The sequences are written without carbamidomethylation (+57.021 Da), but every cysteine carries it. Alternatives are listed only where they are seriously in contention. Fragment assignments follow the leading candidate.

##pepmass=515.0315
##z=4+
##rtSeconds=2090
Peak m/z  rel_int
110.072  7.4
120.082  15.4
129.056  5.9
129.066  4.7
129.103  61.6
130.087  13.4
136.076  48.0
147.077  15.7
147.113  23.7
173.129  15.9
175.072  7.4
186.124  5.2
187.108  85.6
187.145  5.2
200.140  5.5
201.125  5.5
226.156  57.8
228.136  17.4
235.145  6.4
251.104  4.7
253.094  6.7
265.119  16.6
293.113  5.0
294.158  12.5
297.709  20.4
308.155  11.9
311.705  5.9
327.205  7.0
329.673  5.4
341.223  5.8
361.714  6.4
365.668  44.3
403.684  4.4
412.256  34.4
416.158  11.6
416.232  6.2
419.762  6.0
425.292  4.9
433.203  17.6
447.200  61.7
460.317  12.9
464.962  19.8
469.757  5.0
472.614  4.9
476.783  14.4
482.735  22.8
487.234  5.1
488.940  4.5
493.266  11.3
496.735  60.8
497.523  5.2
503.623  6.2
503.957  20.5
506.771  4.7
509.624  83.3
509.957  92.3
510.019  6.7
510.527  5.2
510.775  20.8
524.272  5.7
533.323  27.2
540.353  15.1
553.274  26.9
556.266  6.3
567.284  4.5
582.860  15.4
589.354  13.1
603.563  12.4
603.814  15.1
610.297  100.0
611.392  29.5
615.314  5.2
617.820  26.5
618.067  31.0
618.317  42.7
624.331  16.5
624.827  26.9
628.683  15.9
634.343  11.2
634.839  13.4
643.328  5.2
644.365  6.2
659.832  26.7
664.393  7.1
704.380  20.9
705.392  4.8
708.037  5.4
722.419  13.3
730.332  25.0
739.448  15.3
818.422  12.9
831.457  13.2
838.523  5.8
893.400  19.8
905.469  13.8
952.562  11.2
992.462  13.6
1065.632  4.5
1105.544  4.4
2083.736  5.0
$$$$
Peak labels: y2 +PA = 187.108; y4 +PK = 412.256; y5 +K = 540.353; y6 +A = 611.392; y7 +Q = 739.448; y8 +V = 838.523; y8++ = 419.762; y9 +N = 952.562; y9++ = 476.783; y10 +L = 1065.632; y10++ = 533.323; y11++ +V = 582.860; y12++ +Y = 664.393; b2 +SS = 175.072; b5++ +FRH = 308.155; b6 +D = 730.332; b6++ = 365.668; b7 +Y = 893.400; b7++ = 447.200; b8 +V = 992.462; b8++ = 496.735; b9 +L = 1105.544; b9++ = 553.274; b10++ +N = 610.297; b11++ +V = 659.832; b16+++ = 624.331; y7-NH3 = 722.419; y7-NH3++ = 361.714; a2 = 147.077; precursor-H2O++++ = 510.527; precursor-NH3++++ = 510.775; AK internal = 200.140; KP internal = 226.156; LN internal = 228.136; HD internal = 253.094; VLN internal = 327.205; HDY internal = 416.158; AKPK internal = 425.292; FRHD internal = 556.266; immonium H = 110.072; immonium F = 120.082; immonium Y = 136.076
Sequence: SSFRHDYVLNVQAKPKPA
Reliability: 0.99
Alternatives: n/a
Mods: none
Calculated monoisotopic mass: 2056.0854 Da
Bond coverage: 12 of 17
Species: Homo sapiens
Precursor neutral mass: 2056.097 Da
Order not fixed by the main ion series: F3-H5, P15-K16, P17-A18

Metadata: Species sampled: Homo sapiens. The spectra were recorded with HCD fragmentation.